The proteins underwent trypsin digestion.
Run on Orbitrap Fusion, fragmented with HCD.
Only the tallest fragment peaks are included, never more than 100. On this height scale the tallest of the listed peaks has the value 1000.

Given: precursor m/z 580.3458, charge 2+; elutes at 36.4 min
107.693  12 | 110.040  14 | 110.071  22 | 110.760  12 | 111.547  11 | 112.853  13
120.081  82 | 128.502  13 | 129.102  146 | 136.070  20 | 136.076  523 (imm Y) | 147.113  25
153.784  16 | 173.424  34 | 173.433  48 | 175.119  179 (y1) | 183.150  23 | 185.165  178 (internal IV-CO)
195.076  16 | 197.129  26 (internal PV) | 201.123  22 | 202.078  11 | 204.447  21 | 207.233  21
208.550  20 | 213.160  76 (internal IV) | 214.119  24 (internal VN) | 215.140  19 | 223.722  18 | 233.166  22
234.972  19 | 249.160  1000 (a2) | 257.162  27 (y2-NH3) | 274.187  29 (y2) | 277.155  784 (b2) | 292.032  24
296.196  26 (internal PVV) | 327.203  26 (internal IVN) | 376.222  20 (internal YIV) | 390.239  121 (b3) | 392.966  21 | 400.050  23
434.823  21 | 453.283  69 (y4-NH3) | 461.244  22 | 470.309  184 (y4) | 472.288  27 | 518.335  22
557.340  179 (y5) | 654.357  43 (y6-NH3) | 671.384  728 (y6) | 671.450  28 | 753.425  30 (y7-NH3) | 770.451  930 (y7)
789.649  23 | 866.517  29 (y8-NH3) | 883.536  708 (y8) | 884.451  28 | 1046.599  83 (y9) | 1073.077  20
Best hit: LYIVNSPVVR - confident
Chemical formula: C54H90N14O14 | Monoisotopic mass: 1158.6761 Da | Error: +0.8 ppm | Matched intensity: 87% | Bonds covered: 8 of 9 | Order taken from the database: P7-V8